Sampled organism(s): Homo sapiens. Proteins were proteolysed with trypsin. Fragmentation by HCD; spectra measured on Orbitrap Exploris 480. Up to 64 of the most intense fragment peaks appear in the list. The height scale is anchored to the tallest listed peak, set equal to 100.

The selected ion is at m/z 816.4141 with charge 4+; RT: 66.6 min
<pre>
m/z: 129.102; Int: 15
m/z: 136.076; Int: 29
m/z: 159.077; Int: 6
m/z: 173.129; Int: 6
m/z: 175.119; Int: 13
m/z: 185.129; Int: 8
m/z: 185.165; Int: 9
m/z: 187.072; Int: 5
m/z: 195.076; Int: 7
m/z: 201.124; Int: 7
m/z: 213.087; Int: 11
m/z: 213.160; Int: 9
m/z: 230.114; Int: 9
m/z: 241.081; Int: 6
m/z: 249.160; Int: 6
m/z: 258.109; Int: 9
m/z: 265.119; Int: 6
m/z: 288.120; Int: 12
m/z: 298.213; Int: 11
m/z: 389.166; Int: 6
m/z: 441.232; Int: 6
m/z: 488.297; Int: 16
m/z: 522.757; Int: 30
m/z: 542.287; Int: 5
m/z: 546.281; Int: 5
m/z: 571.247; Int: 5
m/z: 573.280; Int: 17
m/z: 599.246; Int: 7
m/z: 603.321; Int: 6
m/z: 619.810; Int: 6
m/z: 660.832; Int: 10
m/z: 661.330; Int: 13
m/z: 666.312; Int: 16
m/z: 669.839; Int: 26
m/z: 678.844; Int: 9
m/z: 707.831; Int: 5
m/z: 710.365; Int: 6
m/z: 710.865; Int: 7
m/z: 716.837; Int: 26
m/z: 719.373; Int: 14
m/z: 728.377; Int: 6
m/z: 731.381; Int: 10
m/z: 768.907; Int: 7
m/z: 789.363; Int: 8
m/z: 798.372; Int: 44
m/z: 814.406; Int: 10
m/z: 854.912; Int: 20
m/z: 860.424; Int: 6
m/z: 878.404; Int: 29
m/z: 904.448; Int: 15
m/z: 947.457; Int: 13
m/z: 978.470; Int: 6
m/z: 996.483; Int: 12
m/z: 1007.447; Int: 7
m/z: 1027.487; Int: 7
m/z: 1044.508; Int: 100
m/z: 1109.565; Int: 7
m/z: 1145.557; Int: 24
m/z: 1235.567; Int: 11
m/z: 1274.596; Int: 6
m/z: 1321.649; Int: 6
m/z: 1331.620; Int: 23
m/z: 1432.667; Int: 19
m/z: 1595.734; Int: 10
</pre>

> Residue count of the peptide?
It contains 30 residues.

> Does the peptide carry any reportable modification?
No, none.

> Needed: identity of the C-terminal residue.
Arginine [R].

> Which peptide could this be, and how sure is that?
QEGGPFKAPTIETVVLYTGETPSEQDQGKR 0.99

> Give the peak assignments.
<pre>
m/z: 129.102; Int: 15 [?]
m/z: 136.076; Int: 29 [immonium Y]
m/z: 159.077; Int: 6 [internal TG]
m/z: 173.129; Int: 6 [internal TV-CO]
m/z: 175.119; Int: 13 [y1]
m/z: 185.129; Int: 8 [?]
m/z: 185.165; Int: 9 [internal VL-CO]
m/z: 187.072; Int: 5 [internal EG]
m/z: 195.076; Int: 7 [?]
m/z: 201.124; Int: 7 [internal TV]
m/z: 213.087; Int: 11 [?]
m/z: 213.160; Int: 9 [internal VL]
m/z: 230.114; Int: 9 [a2]
m/z: 241.081; Int: 6 [b2-NH3]
m/z: 249.160; Int: 6 [?]
m/z: 258.109; Int: 9 [b2]
m/z: 265.119; Int: 6 [internal YT]
m/z: 288.120; Int: 12 [internal TGE]
m/z: 298.213; Int: 11 [?]
m/z: 389.166; Int: 6 [internal TGET]
m/z: 441.232; Int: 6 [internal PTIE]
m/z: 488.297; Int: 16 [y4]
m/z: 522.757; Int: 30 [y9++]
m/z: 542.287; Int: 5 [?]
m/z: 546.281; Int: 5 [?]
m/z: 571.247; Int: 5 [?]
m/z: 573.280; Int: 17 [y10++]
m/z: 599.246; Int: 7 [b6-NH3]
m/z: 603.321; Int: 6 [y5]
m/z: 619.810; Int: 6 [b12-NH3++]
m/z: 660.832; Int: 10 [?]
m/z: 661.330; Int: 13 [?]
m/z: 666.312; Int: 16 [y12++]
m/z: 669.839; Int: 26 [b13-H2O++]
m/z: 678.844; Int: 9 [b13++]
m/z: 707.831; Int: 5 [y13-H2O++]
m/z: 710.365; Int: 6 [?]
m/z: 710.865; Int: 7 [?]
m/z: 716.837; Int: 26 [y13++]
m/z: 719.373; Int: 14 [b14-H2O++]
m/z: 728.377; Int: 6 [b14++]
m/z: 731.381; Int: 10 [y6]
m/z: 768.907; Int: 7 [b15-H2O++]
m/z: 789.363; Int: 8 [y14-H2O++]
m/z: 798.372; Int: 44 [y14++]
m/z: 814.406; Int: 10 [?]
m/z: 854.912; Int: 20 [y15++]
m/z: 860.424; Int: 6 [y7]
m/z: 878.404; Int: 29 [?]
m/z: 904.448; Int: 15 [y16++]
m/z: 947.457; Int: 13 [y8]
m/z: 978.470; Int: 6 [?]
m/z: 996.483; Int: 12 [b10-NH3]
m/z: 1007.447; Int: 7 [?]
m/z: 1027.487; Int: 7 [y9-NH3]
m/z: 1044.508; Int: 100 [y9]
m/z: 1109.565; Int: 7 [b11-NH3]
m/z: 1145.557; Int: 24 [y10]
m/z: 1235.567; Int: 11 [?]
m/z: 1274.596; Int: 6 [y11]
m/z: 1321.649; Int: 6 [b25-H2O++]
m/z: 1331.620; Int: 23 [y12]
m/z: 1432.667; Int: 19 [y13]
m/z: 1595.734; Int: 10 [y14]
</pre>

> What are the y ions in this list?
y1, y4, y5, y6, y7, y8, y9, y10, y11, y12, y13, y14, y15 and y16.